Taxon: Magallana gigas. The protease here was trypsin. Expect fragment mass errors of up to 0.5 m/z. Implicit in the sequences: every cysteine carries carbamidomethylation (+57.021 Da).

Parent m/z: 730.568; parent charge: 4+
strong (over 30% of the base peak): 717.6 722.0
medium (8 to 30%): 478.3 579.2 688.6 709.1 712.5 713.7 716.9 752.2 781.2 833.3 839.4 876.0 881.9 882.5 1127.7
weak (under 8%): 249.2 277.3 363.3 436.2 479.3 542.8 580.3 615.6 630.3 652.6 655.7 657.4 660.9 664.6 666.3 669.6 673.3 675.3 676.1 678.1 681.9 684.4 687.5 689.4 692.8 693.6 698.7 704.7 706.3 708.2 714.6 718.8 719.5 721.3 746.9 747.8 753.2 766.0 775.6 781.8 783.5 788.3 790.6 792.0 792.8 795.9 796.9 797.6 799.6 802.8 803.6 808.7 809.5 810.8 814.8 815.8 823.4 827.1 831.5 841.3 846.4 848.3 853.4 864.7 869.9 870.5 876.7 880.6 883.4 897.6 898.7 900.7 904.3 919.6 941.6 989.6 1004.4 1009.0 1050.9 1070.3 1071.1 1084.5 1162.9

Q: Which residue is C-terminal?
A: R, arginine.

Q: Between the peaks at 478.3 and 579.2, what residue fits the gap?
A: Difference 100.9, in line with threonine (T) (residue mass 101.0).

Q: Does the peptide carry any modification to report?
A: None.

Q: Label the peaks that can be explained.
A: 363.3 (y3), 478.3 (y4), 479.3 (y4+i), 579.2 (y5), 580.3 (y5+i), 666.3 (y6), 713.7 (b17³⁺), 752.2 (b18³⁺), 781.2 (y7 or b19³⁺), 833.3 (b13²⁺ or y21-H2O³⁺), 839.4 (y21³⁺), 881.9 (y22³⁺), 1127.7 (b18²⁺)

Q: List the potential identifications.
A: YLQEQFERNEEKAENDDDSTDSTR
Match probability: 0.99